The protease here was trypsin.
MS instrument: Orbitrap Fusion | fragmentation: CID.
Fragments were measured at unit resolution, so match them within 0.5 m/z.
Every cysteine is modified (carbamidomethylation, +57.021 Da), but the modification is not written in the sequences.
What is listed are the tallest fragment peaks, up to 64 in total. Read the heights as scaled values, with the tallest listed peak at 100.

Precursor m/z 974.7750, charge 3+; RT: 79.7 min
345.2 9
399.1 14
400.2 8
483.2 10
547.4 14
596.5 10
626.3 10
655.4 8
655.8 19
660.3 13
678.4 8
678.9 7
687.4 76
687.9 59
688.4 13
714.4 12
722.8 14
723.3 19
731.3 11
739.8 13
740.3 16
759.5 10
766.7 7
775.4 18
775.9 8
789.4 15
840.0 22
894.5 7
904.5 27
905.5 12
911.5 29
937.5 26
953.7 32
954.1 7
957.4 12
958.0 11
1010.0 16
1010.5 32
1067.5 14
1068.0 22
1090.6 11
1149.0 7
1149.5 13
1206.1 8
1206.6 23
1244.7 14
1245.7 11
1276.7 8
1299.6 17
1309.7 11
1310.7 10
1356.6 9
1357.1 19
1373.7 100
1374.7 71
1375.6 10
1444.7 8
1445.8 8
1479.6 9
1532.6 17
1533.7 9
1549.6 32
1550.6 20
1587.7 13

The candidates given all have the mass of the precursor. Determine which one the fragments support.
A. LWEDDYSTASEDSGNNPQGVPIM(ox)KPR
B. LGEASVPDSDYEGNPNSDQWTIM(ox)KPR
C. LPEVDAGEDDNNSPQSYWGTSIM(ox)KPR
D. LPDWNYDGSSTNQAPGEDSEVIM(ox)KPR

D (LPDWNYDGSSTNQAPGEDSEVIM(ox)KPR). Tally of matched b and y ions: 6 for A, 6 for B, 7 for C and 21 for D.

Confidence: confident, 99%
Explained peaks: y4 (547.4); y5 (660.3); y6 (759.5); y9 (1090.6); y11 (1276.7); y12 (1373.7); y12^2+ (687.4); y13 (1444.7); y13^2+ (723.3); y16^2+ (894.5); y19^2+ (1010.5); y20^2+ (1068.0); y21^2+ (1149.5); y22^2+ (1206.1); y24^2+ (1356.6); b5 (626.3); b6 (789.4); b7 (904.5); b13^2+ (739.8); b14 (1549.6); b14^2+ (775.4); b14-NH3 (1532.6); b7 M+1 (905.5); y13 M+1 (1445.8); b14-NH3 M+1 (1533.7); b14 M+1 (1550.6)